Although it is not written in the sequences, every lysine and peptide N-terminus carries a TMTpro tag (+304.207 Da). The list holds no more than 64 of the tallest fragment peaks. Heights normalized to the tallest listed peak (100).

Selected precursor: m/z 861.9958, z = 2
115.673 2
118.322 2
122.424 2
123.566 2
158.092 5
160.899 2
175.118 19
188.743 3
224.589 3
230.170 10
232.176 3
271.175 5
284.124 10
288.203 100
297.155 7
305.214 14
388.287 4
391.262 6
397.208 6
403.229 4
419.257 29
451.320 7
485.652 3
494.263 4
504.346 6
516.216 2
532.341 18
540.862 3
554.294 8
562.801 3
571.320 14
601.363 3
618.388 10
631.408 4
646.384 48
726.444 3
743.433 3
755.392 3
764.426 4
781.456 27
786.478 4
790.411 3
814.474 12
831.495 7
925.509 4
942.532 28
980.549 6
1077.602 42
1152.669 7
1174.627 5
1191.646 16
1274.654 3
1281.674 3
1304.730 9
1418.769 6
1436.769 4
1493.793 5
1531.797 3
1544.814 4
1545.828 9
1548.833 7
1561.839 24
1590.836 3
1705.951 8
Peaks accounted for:
| m/z | ion |
|---|---|
| 158.092 | y1-NH3+ |
| 175.118 | y1+ |
| 271.175 | y2-NH3+ |
| 284.124 | internal PAD |
| 288.203 | y2+ |
| 297.155 | internal PAQ |
| 305.214 | tag ion |
| 391.262 | a1+ |
| 397.208 | internal LPAD |
| 403.229 | y3+ |
| 419.257 | b1+ |
| 494.263 | internal PLPAD |
| 504.346 | a2+ |
| 532.341 | b2+ |
| 554.294 | y5-NH3+ |
| 571.320 | y5+ |
| 618.388 | a3+ |
| 646.384 | b3+ |
| 743.433 | b4+ |
| 764.426 | y7-NH3+ |
| 781.456 | y7+ |
| 786.478 | a5+ |
| 814.474 | b5+ |
| 925.509 | b6-NH3+ |
| 942.532 | b6+ |
| 980.549 | y9+ |
| 1077.602 | y10+ |
| 1152.669 | b8+ |
| 1174.627 | y11-NH3+ |
| 1191.646 | y11+ |
| 1304.730 | y12+ |
| 1418.769 | b11-NH3+ |
Peptide call: NLNPAQPLPADLR [firm]
Chemical formula: C70[13C]7H128N20[15N]2O22
Calculated mass: 1721.9749 Da
Precursor error: +1.2 ppm
Intensity explained: 77%
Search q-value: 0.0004
Measured neutral mass: 1721.977 Da

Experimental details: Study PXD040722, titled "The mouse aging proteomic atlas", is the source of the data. The sample analysed here came from Mus musculus. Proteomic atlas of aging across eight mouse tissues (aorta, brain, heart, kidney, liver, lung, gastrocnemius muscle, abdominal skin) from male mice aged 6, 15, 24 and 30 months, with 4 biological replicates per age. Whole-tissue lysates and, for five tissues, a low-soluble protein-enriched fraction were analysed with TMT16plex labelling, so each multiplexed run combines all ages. Conditions of this sample: strain: C57BL/6J; genotype: wild type; mixed in run: ages 6, 15, 24 and 30 months. Digested with trypsin. Measurements were performed with Orbitrap Fusion Lumos as the instrument.